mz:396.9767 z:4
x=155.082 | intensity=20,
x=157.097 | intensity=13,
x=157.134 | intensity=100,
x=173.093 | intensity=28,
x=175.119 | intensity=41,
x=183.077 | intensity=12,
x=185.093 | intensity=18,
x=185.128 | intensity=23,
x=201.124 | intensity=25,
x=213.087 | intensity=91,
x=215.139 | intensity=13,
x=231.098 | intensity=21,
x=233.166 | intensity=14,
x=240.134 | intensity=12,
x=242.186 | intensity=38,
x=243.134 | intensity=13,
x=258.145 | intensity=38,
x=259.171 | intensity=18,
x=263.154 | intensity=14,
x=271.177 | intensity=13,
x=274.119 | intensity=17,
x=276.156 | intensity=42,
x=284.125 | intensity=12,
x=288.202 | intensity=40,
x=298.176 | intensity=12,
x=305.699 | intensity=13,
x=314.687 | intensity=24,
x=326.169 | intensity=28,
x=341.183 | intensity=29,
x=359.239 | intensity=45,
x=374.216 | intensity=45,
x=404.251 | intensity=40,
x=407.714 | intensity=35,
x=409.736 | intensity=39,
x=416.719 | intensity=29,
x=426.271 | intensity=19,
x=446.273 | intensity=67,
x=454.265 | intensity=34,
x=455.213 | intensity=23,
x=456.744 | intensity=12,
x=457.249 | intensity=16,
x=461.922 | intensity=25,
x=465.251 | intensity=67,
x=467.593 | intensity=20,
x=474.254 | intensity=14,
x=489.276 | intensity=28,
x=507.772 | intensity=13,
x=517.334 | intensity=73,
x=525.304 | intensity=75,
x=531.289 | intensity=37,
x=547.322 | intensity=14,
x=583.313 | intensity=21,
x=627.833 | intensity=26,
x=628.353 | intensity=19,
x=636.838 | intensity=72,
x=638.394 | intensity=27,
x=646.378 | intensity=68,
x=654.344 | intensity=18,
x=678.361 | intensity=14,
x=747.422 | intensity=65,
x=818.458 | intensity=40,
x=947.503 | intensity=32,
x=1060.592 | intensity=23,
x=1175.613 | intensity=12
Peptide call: ALKPDIEATELKEK (confident)
PTMs: none
Chemical formula: C70H121N17O24
Theoretical neutral mass: 1583.8770 Da
Precursor error: +0.4 ppm
Intensity explained: 68%
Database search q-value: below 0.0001
Source protein: PLD phosphodiesterase domain-containing protein (aq_1852, O67704)
Residues: 394-407
Protein's organism: Aquifex aeolicus
Annotated peaks:
int AT-H2O: 155.082
a2: 157.134
int AT: 173.093
int PD-CO: 185.093
b2: 185.128
int PD: 213.087
int IE-CO: 215.139
int TE: 231.098
int LK: 242.186
int IE: 243.134
y2-H2O: 258.145
y4²⁺: 259.171
b5²⁺: 263.154
y2: 276.156
y5-H2O²⁺: 314.687
int PDI: 326.169
int KPD: 341.183
y6²⁺: 374.216
y3: 404.251
y7²⁺: 409.736
int LKPD: 454.265
int PDIE: 455.213
y8-H2O²⁺: 465.251
y12³⁺: 467.593
y8²⁺: 474.254
y4: 517.334
b5: 525.304
y11-H2O²⁺: 627.833
y11²⁺: 636.838
b6: 638.394
y5: 646.378
y6: 747.422
y7: 818.458
y8: 947.503
y9: 1060.592
y10: 1175.613

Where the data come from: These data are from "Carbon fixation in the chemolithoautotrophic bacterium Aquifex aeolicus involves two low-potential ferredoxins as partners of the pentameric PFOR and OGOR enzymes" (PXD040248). The analysed material came from Aquifex aeolicus. Conditions of this sample: strain: VF5; material: cells; medium: SME mineral medium with H2/CO2 and thiosulfate; time: late exponential phase; extract: soluble fraction. enzyme=trypsin. Instrument: Q Exactive; fragmentation: HCD.